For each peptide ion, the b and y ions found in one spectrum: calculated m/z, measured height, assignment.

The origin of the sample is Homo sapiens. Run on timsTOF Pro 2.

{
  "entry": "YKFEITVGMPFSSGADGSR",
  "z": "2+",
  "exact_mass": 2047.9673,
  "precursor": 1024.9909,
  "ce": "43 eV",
  "mzs": [434.199,568.277,881.477,980.443,1069.539,1168.505,1368.621],
  "intensities": [35.2,100.0,45.5,55.7,27.3,34.1,25.0],
  "ion": ["y4","b4","b7","y10","b9","y12","y14"]
}

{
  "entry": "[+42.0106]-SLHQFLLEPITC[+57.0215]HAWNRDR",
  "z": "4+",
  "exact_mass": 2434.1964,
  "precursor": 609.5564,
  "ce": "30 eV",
  "mzs": [380.193,384.706,477.736,508.251,557.752,608.275,655.320,664.817,713.344,768.404,777.865,834.407,881.488,938.464,1010.531,1425.680],
  "intensities": [34.9,50.4,62.0,100.0,8.5,52.0,49.6,27.9,72.1,51.2,48.1,11.6,30.2,51.2,8.5,20.2],
  "ion": ["b3","b6²⁺","y7²⁺","b4","y8²⁺","y9²⁺","b5","y10²⁺","y11²⁺","b6","y12²⁺","y13²⁺","b7","b15²⁺","b8","y11"]
}

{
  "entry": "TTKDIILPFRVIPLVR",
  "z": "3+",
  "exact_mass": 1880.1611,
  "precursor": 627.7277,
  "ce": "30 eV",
  "mzs": [331.198,446.225,548.853,559.309,605.395,661.937,672.393,718.479,775.993,785.477,840.040],
  "intensities": [33.3,31.0,90.5,65.5,47.6,46.4,83.3,100.0,91.7,36.9,28.6],
  "ion": ["b3","b4","y9²⁺","b5","y10²⁺","y11²⁺","b6","y12²⁺","y13²⁺","b7","y14²⁺"]
}

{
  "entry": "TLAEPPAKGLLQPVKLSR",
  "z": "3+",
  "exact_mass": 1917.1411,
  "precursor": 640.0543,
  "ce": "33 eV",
  "mzs": [286.176,375.235,415.219,503.330,546.327,602.398,655.419,699.451,752.472,816.993,940.594,1110.699],
  "intensities": [24.4,27.9,100.0,11.6,16.3,12.8,41.9,61.6,39.5,23.3,11.6,52.3],
  "ion": ["b3","y3","b4","y4","b11²⁺","y5","y12²⁺","y6","y14²⁺","y15²⁺","y8","y10"]
}

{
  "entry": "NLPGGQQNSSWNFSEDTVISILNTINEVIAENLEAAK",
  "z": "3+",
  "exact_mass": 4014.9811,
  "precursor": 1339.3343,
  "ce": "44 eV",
  "mzs": [645.357,774.399,845.436,958.520,1057.589,1514.806],
  "intensities": [56.0,100.0,54.0,58.0,72.0,52.0],
  "ion": ["y6","y7","y8","y9","y10","y14"]
}

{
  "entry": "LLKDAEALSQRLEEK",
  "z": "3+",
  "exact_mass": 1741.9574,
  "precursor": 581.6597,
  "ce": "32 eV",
  "mzs": [276.155,405.198,470.297,501.783,518.282,537.301,541.334,601.822,613.349,637.341,674.383,694.854,734.412,741.414,758.902,802.442,815.444,854.498,889.474,1002.558,1073.595,1202.638,1273.675,1388.702],
  "intensities": [24.2,15.0,42.5,19.6,15.0,56.2,42.5,34.0,22.9,50.3,33.3,100.0,22.9,19.6,41.8,41.2,15.0,17.0,43.8,34.0,32.7,13.1,32.0,14.4],
  "ion": ["y2","y3","b4","y8²⁺","y4","y9²⁺","b5","y10²⁺","b11²⁺","y11²⁺","y5","y12²⁺","b13²⁺","b7","y13²⁺","y6","y14²⁺","b8","y7","y8","y9","y10","y11","y12"]
}

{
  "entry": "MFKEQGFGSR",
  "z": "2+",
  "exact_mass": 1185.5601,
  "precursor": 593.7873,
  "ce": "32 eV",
  "mzs": [407.211,466.241,523.262,536.254,651.321,780.363,908.458,1012.456,1055.527],
  "intensities": [43.6,55.5,79.1,19.1,100.0,57.3,68.2,37.3,20.9],
  "ion": ["b3","y4","y5","b4","y6","y7","y8","b9","y9"]
}

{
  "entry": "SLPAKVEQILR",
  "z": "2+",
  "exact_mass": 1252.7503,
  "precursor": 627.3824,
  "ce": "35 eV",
  "mzs": [201.123,369.213,401.287,529.346,596.377,658.388,757.457,853.478,885.552,956.589,1053.641],
  "intensities": [76.5,19.1,63.2,16.2,35.3,67.6,100.0,16.2,76.5,63.2,30.9],
  "ion": ["b2","b4","y3","y4","b6","y5","y6","b8","y7","y8","y9"]
}

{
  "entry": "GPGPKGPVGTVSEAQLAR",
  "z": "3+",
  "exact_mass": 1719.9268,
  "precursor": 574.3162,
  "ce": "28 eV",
  "mzs": [359.240,374.211,437.243,437.251,487.299,494.272,558.336,591.325,687.378,690.393,747.415,774.410,783.934,832.460,848.462,873.479,947.531,1031.548],
  "intensities": [23.7,64.5,41.9,92.5,100.0,46.2,58.1,26.9,21.5,97.9,25.8,98.9,22.6,38.7,31.2,10.8,38.7,17.2],
  "ion": ["y3","b9²⁺","y8²⁺","b5","y4","b6","y5","b7","y6","b8","b9","y7","y16²⁺","y17²⁺","b10","y8","b11","y10"]
}

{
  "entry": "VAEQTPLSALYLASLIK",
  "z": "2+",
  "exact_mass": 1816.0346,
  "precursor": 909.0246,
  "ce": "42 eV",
  "mzs": [260.197,300.155,373.281,428.214,460.313,529.262,531.350,644.434,739.398,807.497,826.430,920.582,991.619,1078.651,1191.735,1288.787,1389.835,1517.894,1646.936],
  "intensities": [21.1,19.3,36.7,100.0,10.1,73.4,41.3,78.0,26.6,9.2,11.9,32.1,21.1,30.3,9.2,63.3,40.4,25.7,24.8],
  "ion": ["y2","b3","y3","b4","y4","b5","y5","y6","b7","y7","b8","y8","y9","y10","y11","y12","y13","y14","y15"]
}